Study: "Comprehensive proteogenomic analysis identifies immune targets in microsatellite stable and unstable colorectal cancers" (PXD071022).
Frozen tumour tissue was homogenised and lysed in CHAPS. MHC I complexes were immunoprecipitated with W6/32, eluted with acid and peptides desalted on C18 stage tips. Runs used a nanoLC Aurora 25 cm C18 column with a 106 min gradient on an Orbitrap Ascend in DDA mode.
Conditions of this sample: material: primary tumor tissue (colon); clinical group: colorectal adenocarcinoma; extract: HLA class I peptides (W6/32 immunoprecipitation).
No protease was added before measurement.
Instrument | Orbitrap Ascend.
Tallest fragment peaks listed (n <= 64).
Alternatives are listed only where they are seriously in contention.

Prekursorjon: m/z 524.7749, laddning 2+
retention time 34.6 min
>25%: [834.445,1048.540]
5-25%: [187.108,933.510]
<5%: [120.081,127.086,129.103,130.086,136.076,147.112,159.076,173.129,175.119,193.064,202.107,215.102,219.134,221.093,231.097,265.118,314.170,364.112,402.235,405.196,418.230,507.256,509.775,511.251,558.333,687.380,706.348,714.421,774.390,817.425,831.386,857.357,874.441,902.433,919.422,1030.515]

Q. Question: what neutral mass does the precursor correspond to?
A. The value is 1047.535 Da, the product of (m/z − 1.00728) and 2.

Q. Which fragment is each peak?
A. 147.112 (y1 +K), 402.235 (y4 +PSA), 558.333 (y5 +R), 687.380 (y6 +E), 834.445 (y7 +F), 933.510 (y8 +V), 215.102 (b2 +DV), 831.386 (b7), 902.433 (b8 +A), 129.103 (y1-H2O), 130.086 (y1-NH3), 817.425 (y7-NH3), 187.108 (a2), 874.441 (a8), 1048.540 (parent), 159.076 (int. SA), 120.081 (imm. F)

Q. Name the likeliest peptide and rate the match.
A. DVFERPSAK
Certainty: 0.99

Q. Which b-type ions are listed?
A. b2, b7 and b8.

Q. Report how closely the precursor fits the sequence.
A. Referenced to the computed m/z of 524.7747, the error is +0.3 ppm.

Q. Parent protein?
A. Microfibrillar-associated protein 1 (MFAP1, P55081), residues 426 to 434.

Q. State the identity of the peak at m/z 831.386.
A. Peak m/z 831.386 -> b7: the first 7 residues (DVFERPS), charge 1+.